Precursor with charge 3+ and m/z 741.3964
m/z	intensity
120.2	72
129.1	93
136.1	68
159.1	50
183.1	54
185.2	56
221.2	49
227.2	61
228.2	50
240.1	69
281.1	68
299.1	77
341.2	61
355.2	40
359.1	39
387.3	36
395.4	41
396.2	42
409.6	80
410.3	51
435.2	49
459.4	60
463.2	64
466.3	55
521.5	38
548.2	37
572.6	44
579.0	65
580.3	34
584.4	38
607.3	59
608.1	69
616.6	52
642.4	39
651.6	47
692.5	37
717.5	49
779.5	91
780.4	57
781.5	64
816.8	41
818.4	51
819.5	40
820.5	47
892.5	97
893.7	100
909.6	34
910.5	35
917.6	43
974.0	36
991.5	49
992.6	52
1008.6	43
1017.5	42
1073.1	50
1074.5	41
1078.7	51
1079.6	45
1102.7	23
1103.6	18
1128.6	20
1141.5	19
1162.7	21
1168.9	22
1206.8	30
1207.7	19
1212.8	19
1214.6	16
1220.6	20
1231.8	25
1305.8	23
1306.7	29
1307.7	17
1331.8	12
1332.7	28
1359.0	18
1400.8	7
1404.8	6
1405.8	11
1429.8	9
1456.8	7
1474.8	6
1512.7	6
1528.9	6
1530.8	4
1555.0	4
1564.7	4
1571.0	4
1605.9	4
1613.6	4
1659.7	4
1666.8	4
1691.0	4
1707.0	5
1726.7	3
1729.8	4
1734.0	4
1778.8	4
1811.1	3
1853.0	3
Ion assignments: 466.3 y4 | 692.5 y6 +LI | 779.5 y7 +S | 892.5 y8 +I | 991.5 y9 +V | 1078.7 y10 +S | 1206.8 y11 +Q | 1305.8 y12 +V | 1404.8 y13 +V | 240.1 b2 +[Gln->pyro-Glu]-QK | 185.2 b3++ +E | 584.4 b5 +QS | 818.4 b7 +PH | 409.6 b7++ | 917.6 b8 +V | 459.4 b8++ | 616.6 b11++ +VQS | 1530.8 b14 +VIS | 1214.6 b11-NH3 | 341.2 a3 or b6++ | 780.4 y7 isotope | 1207.7 y11 isotope
First choice: [Gln->pyro-Glu]-QKEQSPHVVQSVISLIMGMK - secure
Modified residues: cyclisation to pyroglutamate on the N-terminus
Chemical formula: C97H164N26O29S2
Calculated monoisotopic mass: 2221.1599 Da
Share of listed intensity explained: 29%
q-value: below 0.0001
Protein: FRY like transcription coactivator (Fryl, F8VQ05)
Location: 208-227
Order not fixed by the main ion series: Q1-K2, Q4-S5, P6-H7, M17-K20

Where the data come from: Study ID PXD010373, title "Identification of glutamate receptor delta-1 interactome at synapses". Sample organism: Mus musculus. The study maps proteins that bind the glutamate receptor delta-1 (GluD1) at developing synapses, to explain how it organises inhibitory synapses. GluD1 was immunoprecipitated from synaptic membrane fractions of postnatal day 15 mouse brains in three independent replicates, each compared with a control pull-down using total rabbit IgG. Sample conditions: strain: Swiss; material: brain synaptic membrane fraction; time: postnatal day 15; extract: immunoprecipitation, on-bead tryptic digest. Proteolysis: trypsin. Instrument = Orbitrap Fusion Lumos; fragmentation = HCD. MS2 resolution: low (0.5 m/z tolerance).